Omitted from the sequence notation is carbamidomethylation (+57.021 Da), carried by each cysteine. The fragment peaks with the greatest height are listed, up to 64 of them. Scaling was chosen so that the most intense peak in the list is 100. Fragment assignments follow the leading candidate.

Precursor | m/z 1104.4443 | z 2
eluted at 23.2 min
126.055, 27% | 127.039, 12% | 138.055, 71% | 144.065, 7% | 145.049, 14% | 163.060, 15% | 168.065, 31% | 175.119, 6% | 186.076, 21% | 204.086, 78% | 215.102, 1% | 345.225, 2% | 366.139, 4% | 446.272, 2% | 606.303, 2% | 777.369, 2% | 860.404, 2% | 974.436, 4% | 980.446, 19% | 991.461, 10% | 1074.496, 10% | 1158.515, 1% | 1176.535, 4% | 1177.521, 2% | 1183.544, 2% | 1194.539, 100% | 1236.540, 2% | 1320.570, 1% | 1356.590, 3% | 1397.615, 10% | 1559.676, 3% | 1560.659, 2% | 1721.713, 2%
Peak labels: HexNAc fragment at 138.055 | HexNAc fragment at 144.065 | HexNAc-2H2O at 168.065 | y1 at 175.119 | HexNAc-H2O at 186.076 | HexNAc at 204.086 | b2 at 215.102 | y3 at 345.225 | HexHexNAc at 366.139 | y4 at 446.272 | y5 at 606.303 | y7 at 777.369 | Y0 at 991.461 | Y1 at 1194.539 | Y2 at 1397.615 | Y3 at 1559.676 | Y4 at 1721.713
Likeliest peptide: VDGN(HexNAc2Hex5)CTGLR (prob. 0.90)
Formula: C84H142N16O50S; Calculated mass: 2206.8781 Da; Precursor mass error: -1.9 ppm; Share of listed intensity explained: 75%; Observed mass: 2206.874 Da

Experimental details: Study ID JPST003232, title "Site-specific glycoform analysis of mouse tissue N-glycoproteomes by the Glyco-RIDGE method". Origin (species): Mus musculus. The study maps site-specific N-glycoforms across six mouse tissues (kidney, liver, pancreas, spleen, stomach, testis) to compare glycan heterogeneity between tissues. It uses an MS1-based glycopeptide detection method (Glyco-RIDGE). Glycopeptides were desialylated and some were fractionated on reversed-phase (ODS) before LC-MS. Sample details: material: pancreas. The protease used was trypsin. Recorded on LTQ Orbitrap Velos.